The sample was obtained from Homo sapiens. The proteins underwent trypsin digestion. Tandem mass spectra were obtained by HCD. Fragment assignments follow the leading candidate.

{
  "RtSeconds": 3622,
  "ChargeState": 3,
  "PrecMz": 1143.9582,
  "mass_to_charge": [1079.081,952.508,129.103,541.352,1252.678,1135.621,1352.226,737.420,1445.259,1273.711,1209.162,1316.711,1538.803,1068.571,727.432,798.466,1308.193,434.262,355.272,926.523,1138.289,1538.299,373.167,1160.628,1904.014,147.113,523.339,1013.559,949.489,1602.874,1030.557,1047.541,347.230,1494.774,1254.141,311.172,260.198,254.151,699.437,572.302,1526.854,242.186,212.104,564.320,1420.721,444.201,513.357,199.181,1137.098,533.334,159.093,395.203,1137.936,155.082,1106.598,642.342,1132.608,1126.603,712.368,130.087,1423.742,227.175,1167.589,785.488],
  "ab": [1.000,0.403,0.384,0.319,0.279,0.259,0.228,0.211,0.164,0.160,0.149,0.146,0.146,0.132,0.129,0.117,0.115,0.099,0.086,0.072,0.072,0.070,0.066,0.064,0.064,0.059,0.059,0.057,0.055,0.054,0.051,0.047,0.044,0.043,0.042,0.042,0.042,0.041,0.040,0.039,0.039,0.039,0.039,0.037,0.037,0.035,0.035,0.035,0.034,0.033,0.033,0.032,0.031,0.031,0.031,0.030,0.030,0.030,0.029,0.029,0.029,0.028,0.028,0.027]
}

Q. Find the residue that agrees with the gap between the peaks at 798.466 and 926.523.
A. A gap of 128.057 fits glutamine (Q), residue mass 128.059.

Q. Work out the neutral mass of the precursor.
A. The value is 3428.853 Da, the product of (m/z − 1.00728) and 3.

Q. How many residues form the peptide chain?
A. Number of residues: 31.

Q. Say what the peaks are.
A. 147.11 -> y1; 260.20 -> y2; 347.23 -> y3; 434.26 -> y4; 533.33 -> y5; 737.42 -> y7; 1423.74 -> y13; 712.37 -> y13++; 1494.77 -> y14; 1904.01 -> y18; 952.51 -> y18++; 1030.56 -> y20++; 1079.08 -> y21++; 1135.62 -> y22++; 1209.16 -> y23++; 1252.68 -> y24++; 1316.71 -> y25++; 1352.23 -> y26++; 1445.26 -> y27++; 1538.30 -> y28++; 1068.57 -> y29+++; 227.18 -> b2; 355.27 -> b3; 541.35 -> b4; 727.43 -> b5; 798.47 -> b6; 926.52 -> b7; 1013.56 -> b8; 1160.63 -> b9; 1273.71 -> b10; 1526.85 -> b13; 129.10 -> y1-H2O; 130.09 -> y1-NH3; 242.19 -> y2-H2O; 1308.19 -> y25-NH3++; 523.34 -> b4-H2O; 572.30 -> b9-NH3++; 199.18 -> a2; 513.36 -> a4; 699.44 -> a5; 1138.29 -> parent-NH3+++; 155.08 -> internal-PG; 212.10 -> internal-PN; 254.15 -> internal-PGV; 311.17 -> internal-VPN; 373.17 -> internal-WW; 444.20 -> internal-WWA; 159.09 -> imm W; 1538.80 -> y28++ 13C

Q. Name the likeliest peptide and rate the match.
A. LLKWWAQSFLPGVPNVVAGFRNPDGFVSSLK
Confidence in the match: 0.99